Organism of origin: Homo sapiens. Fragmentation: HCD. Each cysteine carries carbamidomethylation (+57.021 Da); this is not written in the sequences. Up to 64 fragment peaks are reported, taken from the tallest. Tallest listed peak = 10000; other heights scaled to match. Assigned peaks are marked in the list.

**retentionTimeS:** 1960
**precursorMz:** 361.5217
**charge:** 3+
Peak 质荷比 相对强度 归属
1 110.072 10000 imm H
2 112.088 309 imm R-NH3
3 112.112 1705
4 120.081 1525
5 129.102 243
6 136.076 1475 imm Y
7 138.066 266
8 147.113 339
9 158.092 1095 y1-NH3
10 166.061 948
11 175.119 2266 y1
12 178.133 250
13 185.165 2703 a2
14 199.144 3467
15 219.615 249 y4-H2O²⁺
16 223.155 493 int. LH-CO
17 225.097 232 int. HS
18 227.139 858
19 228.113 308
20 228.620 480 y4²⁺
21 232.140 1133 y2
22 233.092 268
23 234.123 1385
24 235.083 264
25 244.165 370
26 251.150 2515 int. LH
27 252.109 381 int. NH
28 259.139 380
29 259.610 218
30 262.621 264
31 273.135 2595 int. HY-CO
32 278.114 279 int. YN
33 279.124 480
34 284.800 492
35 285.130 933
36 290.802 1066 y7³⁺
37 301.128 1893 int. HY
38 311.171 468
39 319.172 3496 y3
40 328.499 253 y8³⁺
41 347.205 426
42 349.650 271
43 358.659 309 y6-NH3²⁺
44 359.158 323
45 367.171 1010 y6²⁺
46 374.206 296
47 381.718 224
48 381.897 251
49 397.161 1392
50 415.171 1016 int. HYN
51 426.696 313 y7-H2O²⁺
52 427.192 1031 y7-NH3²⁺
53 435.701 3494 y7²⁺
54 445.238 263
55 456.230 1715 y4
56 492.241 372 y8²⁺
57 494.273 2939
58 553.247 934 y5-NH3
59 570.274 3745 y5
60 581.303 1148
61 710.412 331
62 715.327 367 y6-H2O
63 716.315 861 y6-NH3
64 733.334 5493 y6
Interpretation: VLHYNHSGR
Posterior probability: 99%
PTMs: none
Formula: C47H71N17O13
Monoisotopic mass: 1081.5417 Da
Error: +1.4 ppm
Share of listed intensity explained: 70%
Cleavages seen: 8 of 8
Protein: Sphingosine 1-phosphate receptor 4 (S1PR4, O95977)
Position in protein: 26-34
Order not fixed by the main ion series: none